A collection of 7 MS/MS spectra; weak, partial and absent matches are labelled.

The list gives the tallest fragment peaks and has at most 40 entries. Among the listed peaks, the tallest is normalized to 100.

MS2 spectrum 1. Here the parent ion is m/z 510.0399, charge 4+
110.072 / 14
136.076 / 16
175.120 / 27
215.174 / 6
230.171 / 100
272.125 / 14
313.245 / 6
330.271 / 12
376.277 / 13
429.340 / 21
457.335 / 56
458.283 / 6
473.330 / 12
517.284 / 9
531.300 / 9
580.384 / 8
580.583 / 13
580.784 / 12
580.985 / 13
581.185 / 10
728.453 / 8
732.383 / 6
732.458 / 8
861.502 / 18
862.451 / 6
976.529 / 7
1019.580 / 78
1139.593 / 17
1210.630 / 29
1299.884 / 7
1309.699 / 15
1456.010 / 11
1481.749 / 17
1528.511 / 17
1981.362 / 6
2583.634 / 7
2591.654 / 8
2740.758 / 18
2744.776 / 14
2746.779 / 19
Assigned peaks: y1 +R at 175.120; y4 +AK[TMT6plex]E at 732.458; y5 +E at 861.502; y6 +D at 976.529; y7 +Y at 1139.593; y8 +A at 1210.630; y9 +V at 1309.699; y11 +GD at 1481.749; b2 +K[TMT6plex]V at 457.335; b5 +VGD at 728.453; a1 at 330.271; a2 at 429.340; VGD internal at 272.125; imm Y at 136.076; intact tag at 230.171
Match: K[TMT6plex]VVGDVAYDEAK[TMT6plex]ER, probability 0.60 or [TMT6plex]-KVVGDVAYDEAK[TMT6plex]ER, probability 0.40
Measured neutral mass: 2036.130 Da

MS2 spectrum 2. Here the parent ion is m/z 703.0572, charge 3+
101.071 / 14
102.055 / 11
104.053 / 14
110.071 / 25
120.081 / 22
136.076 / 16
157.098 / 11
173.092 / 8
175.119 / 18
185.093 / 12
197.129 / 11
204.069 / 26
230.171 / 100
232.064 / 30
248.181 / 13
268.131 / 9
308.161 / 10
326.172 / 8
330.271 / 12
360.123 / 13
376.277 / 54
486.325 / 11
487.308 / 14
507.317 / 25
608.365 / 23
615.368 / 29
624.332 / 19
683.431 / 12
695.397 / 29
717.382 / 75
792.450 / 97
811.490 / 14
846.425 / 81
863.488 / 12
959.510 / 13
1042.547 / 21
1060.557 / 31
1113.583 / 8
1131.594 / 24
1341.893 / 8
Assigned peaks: y1 +K[TMT6plex] at 376.277; y2 +M at 507.317; y3 +T at 608.365; y4 +S at 695.397; y5 +P at 792.450; y6 +A at 863.488; b3 +[TMT6plex]-MQK[Succinyl] at 717.382; b4 +E at 846.425; b5 +I at 959.510; b6 +T at 1060.557; b7 +A at 1131.594; b6-H2O at 1042.547; b7-H2O at 1113.583; PS-CO internal at 157.098; TA internal at 173.092; PS internal at 185.093; imm Q at 101.071; imm E at 102.055; imm M at 104.053; intact tag at 230.171
Match: [TMT6plex]-MQK[Succinyl]EITALAPSTMK[TMT6plex], probability 0.90
Matched intensity: 67%
Backbone bonds with an ion: 11 of 13
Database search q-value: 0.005
Measured neutral mass: 2106.150 Da
Residues whose order the peaks leave open: M1-K3

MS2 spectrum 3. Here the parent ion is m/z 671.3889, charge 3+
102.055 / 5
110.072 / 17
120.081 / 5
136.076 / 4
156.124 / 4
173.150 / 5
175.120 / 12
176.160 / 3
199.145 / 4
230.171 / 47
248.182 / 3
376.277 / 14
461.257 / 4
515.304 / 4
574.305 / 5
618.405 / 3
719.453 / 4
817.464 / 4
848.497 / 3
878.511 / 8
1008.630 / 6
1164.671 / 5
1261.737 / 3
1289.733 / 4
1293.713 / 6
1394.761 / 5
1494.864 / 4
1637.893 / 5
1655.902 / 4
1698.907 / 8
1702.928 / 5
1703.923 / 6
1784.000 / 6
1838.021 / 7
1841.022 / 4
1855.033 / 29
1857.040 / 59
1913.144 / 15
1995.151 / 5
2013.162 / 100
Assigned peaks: y1 +K[TMT6plex] at 376.277; y3 +IE at 618.405; y4 +T at 719.453; y5 +E at 848.497; b2 +[TMT6plex]-GK[Succinyl] at 515.304; b5 +YK[TMT6plex]E at 1164.671; b6 +E at 1293.713; b7 +T at 1394.761; imm E at 102.055; imm Y at 136.076; intact tag at 230.171
Match: [TMT6plex]-GK[Succinyl]YK[TMT6plex]EETIEK[TMT6plex], probability 0.40
Measured neutral mass: 2011.145 Da

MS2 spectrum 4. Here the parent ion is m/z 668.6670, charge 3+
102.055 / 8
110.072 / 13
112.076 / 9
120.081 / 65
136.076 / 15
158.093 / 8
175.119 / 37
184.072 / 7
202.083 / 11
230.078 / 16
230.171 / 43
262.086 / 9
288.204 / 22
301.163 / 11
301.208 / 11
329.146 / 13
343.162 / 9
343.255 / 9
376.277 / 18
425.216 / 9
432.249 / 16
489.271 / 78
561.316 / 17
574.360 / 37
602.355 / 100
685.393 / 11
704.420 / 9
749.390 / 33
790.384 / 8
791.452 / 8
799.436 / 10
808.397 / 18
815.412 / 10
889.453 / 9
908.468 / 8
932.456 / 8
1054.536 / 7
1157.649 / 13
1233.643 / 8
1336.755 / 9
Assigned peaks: y1 +R at 175.119; b1 +[TMT6plex]-A at 301.208; b2 +M at 432.249; b3 +G at 489.271; b4 +I at 602.355; b5 +M[Oxidation] at 749.390; y1-NH3 at 158.093; b5-CH4SO at 685.393; b6-CH4SO at 799.436; b7-H2O at 932.456; a4 at 574.360; NS-H2O internal at 184.072; NS internal at 202.083; ND internal at 230.078; M[Oxidation]N internal at 262.086; LND internal at 343.162; imm E at 102.055; imm F at 120.081; intact tag at 230.171
Match: [TMT6plex]-AMGIM[Oxidation]NSFLNDIFER at M+1, probability 0.35 or [TMT6plex]-AMGIM[Oxidation]NSFLN[Deamidated]DIFER, probability 0.20
Measured neutral mass: 2002.979 Da (M+1 peak)

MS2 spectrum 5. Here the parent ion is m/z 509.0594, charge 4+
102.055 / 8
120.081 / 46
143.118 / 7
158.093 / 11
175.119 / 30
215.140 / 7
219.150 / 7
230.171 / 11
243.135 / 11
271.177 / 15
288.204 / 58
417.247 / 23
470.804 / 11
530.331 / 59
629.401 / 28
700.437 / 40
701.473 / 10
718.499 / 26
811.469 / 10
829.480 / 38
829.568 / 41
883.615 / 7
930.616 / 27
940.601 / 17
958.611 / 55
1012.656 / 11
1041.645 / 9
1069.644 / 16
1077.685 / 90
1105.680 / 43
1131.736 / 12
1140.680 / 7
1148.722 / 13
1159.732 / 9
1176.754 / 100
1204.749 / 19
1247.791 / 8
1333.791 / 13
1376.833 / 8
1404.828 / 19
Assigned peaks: y1 +R at 175.119; y2 +L at 288.204; y3 +E at 417.247; y4 +L at 530.331; y5 +V at 629.401; y6 +A at 700.437; y7 +E at 829.480; b4 at 829.568; b5 +E at 958.611; b6 +F at 1105.680; b7 +V at 1204.749; b8 +E at 1333.791; b9 +A at 1404.828; y1-NH3 at 158.093; y2-NH3 at 271.177; y7-H2O at 811.469; b5-H2O at 940.601; b5-H2O(2+) at 470.804; a5 at 930.616; a6 at 1077.685; a7 at 1176.754; a9 at 1376.833; LE-CO internal at 215.140; LE internal at 243.135; imm E at 102.055; imm F at 120.081; intact tag at 230.171
Match: K[TMT6plex]GGK[TMT6plex]EFVEAVLELR, probability 0.95
Matched intensity: 86%
Backbone bonds with an ion: 10 of 13
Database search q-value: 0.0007
Measured neutral mass: 2032.208 Da
Residues whose order the peaks leave open: K1-K4

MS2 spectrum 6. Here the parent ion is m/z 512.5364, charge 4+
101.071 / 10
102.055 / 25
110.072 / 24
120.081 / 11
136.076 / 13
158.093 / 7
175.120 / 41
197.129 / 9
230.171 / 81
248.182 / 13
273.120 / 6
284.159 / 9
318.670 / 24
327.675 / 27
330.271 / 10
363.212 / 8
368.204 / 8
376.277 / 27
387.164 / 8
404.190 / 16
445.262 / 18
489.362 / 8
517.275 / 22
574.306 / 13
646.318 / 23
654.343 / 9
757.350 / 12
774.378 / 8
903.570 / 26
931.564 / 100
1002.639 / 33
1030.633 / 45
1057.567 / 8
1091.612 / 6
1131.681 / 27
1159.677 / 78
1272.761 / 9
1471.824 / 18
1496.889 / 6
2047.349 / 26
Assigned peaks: y1 +R at 175.120; y3 +ND at 404.190; y4 +L at 517.275; y5 +E at 646.318; y6 +Q at 774.378; b2 +[TMT6plex]-TN at 445.262; b3 +E at 574.306; b4 +K[TMT6plex] at 931.564; b5 +V at 1030.633; b6 +E at 1159.677; b7 +L at 1272.761; y1-NH3 at 158.093; y2-NH3 at 273.120; y3-NH3 at 387.164; y6-NH3 at 757.350; a4 at 903.570; a5 at 1002.639; a6 at 1131.681; imm Q at 101.071; imm E at 102.055; intact tag at 230.171
Match: [TMT6plex]-TNEK[TMT6plex]VELQELNDR at M+1, probability 0.99
Matched intensity: 70%
Backbone bonds with an ion: 10 of 12
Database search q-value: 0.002
Measured neutral mass: 2046.116 Da (M+1 peak)
Residues whose order the peaks leave open: T1-N2, N11-D12

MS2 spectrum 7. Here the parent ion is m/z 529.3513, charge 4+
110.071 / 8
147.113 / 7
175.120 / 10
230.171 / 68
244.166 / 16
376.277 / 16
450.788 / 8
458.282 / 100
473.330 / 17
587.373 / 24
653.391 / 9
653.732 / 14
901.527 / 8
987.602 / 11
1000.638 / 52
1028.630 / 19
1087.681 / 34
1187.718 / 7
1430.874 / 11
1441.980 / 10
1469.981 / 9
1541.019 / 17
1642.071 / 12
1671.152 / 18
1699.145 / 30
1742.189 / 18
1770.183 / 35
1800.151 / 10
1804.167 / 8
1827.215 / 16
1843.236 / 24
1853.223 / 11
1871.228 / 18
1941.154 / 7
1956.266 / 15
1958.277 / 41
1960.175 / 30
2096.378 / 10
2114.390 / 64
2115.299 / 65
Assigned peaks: y1 +K[TMT6plex] at 376.277; y2 +P at 473.330; b8 at 1469.981; b9 +A at 1541.019; b10 +T at 1642.071; a8 at 1441.980; parent at 2114.390; intact tag at 230.171
Match: K[TMT6plex]PK[TMT6plex]K[TMT6plex]ATGAATPK[TMT6plex], probability 0.45 or [TMT6plex]-KPK[TMT6plex]K[TMT6plex]ATGAATPK[TMT6plex], probability 0.25
Measured neutral mass: 2113.376 Da

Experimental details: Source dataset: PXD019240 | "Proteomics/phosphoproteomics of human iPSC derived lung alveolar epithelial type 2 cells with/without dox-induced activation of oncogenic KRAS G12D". The biological material was derived from Homo sapiens. The protease here was trypsin. The data come from Q Exactive HF-X. These are deconvoluted peaks, so an ion of higher charge, the precursor included, can appear at its 1+ m/z.